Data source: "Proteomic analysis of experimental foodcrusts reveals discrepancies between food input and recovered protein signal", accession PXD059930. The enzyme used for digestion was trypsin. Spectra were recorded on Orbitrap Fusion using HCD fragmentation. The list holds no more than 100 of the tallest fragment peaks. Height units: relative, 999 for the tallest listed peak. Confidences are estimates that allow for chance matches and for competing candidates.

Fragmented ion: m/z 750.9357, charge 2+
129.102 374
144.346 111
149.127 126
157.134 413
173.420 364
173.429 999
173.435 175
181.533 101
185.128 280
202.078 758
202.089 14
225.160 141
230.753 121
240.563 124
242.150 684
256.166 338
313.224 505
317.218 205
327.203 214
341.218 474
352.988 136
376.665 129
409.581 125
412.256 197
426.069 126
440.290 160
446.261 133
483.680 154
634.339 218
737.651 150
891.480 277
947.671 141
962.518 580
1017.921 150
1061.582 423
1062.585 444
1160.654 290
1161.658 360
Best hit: AIGVVVATGVSTEIGK
Estimated probability: 0.99
Alternatives: none in contention
Mods: none
Monoisotopic mass: 1499.8559 Da
Share of listed intensity explained: 57%
Taxon: Salmo salar
Measured neutral mass: 1499.857 Da
Assignments: 129.102: y1-H2O | 157.134: a2 | 185.128: b2 | 242.150: b3 | 256.166: internal GVV | 313.224: a4 | 317.218: y3 | 341.218: b4 | 440.290: b5 | 446.261: y4 | 634.339: y6 | 891.480: y9 | 962.518: y10 | 1061.582: y11 | 1062.585: y11 iso1 | 1160.654: y12 | 1161.658: y12 iso1